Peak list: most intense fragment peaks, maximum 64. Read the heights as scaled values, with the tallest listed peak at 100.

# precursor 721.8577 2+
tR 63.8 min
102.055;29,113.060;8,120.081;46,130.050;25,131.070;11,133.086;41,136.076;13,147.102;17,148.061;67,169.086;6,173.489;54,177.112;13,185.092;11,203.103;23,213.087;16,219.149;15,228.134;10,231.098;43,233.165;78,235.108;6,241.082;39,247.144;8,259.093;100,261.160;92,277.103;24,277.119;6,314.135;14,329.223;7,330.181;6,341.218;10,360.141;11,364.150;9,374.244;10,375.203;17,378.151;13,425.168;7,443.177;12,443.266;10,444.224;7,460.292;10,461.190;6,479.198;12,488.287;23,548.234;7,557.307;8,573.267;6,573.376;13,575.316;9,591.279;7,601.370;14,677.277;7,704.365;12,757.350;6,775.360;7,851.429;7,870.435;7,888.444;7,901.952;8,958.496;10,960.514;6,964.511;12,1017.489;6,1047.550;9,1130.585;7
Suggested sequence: LFIGGLSFETTEE
Match probability: 0.99
Theoretical neutral mass: 1441.6977 Da; Error: +2.2 ppm; Backbone bonds with an ion: 8 of 12; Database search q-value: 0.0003; Organism: Homo sapiens; Cleavage: one end was not made by the enzyme; Stretches of unproven order: L1-F2, S7-E9
Annotated peaks:
148.06  y1
277.10  y2
378.15  y3
479.20  y4
261.16  b2
374.24  b3
488.29  b5
601.37  b6
964.51  b9
130.05  y1-H2O
259.09  y2-H2O
360.14  y3-H2O
461.19  y4-H2O
1047.55  b10-H2O
233.17  a2
460.29  a5
573.38  a6
185.09  internal TT-H2O
203.10  internal TT
213.09  internal ET-H2O
228.13  internal IGG
231.10  internal ET
235.11  internal SF
277.12  internal FE
341.22  internal IGGL
364.15  internal SFE
375.20  internal FIGG
102.06  immonium E
120.08  immonium F

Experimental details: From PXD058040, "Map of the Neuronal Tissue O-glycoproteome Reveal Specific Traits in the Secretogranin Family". The analysed material came from Homo sapiens. Sample conditions: strain: SH-SY5Y; material: conditioned culture medium (secretome); genotype: wild type; medium: serum-free RPMI. The proteins had been digested by trypsin. Instrument = Orbitrap Fusion; fragmentation = HCD.